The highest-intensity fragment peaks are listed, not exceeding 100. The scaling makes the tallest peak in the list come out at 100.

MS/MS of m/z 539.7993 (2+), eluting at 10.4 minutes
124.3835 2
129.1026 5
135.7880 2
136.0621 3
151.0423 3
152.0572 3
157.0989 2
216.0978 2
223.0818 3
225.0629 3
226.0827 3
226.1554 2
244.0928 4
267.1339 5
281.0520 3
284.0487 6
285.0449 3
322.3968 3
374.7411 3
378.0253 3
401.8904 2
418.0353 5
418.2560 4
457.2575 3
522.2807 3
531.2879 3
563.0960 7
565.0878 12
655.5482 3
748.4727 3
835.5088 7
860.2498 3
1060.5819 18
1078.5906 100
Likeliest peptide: NESPKKKTF (0.98)
Molecular formula: C48H79N13O15
Calculated mass: 1077.5819 Da
Intensity explained: 58%
Bond coverage: 4 of 8
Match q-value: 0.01
Taxon: Homo sapiens
Residues whose order the peaks leave open: N1-E2, P4-K7
Fragment matches: 267.1339 -> y2; 748.4727 -> y6; 374.7411 -> y6^2; 835.5088 -> y7; 418.2560 -> y7^2; 244.0928 -> b2; 457.2575 -> b8^2; 226.0827 -> b2-18; 216.0978 -> a2; 531.2879 -> prec-17^2; 1078.5906 -> prec

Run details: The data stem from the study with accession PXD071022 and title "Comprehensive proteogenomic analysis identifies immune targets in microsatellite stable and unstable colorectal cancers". The sample under study is from Homo sapiens. Sample details: material: primary tumor tissue (rectum); clinical group: rectum adenocarcinoma; extract: HLA class I peptides (W6/32 immunoprecipitation). The workflow contained no protease digestion step. Source instrument: Orbitrap Ascend.